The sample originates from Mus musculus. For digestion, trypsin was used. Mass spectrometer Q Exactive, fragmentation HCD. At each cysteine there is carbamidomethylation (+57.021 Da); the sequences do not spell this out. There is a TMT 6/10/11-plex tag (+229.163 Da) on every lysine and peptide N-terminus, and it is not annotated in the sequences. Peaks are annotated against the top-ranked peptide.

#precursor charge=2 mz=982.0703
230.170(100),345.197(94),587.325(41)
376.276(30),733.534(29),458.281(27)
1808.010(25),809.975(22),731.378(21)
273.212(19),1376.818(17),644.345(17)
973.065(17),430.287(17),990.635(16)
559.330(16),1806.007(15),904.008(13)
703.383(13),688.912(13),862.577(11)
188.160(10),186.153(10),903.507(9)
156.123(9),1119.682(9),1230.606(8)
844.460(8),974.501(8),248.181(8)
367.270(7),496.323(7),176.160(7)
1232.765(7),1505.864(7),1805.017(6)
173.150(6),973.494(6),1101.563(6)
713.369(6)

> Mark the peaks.
- y1, 376.28
- y2, 733.53
- y3, 862.58
- y4, 990.64
- y5, 1119.68
- y6, 1232.77
- y8, 1376.82
- y8++, 688.91
- y9, 1505.86
- y10++, 809.98
- b1, 345.20
- b2, 458.28
- b3, 587.33
- b4, 644.35
- b5, 731.38
- b6, 844.46
- b8, 1101.56
- b9, 1230.61
- b5-H2O, 713.37
- a2, 430.29
- a3, 559.33
- a5, 703.38
- precursor-H2O++, 973.07
- cleaved tag, 230.17

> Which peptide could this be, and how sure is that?
DLEGSLEQEKK
How sure: high

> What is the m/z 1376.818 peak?
m/z 1376.818 corresponds to y8, i.e. the last 8 residues (GSLEQEKK), charge 1+.

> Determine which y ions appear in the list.
y1, y2, y3, y4, y5, y6, y8, y9 and y10.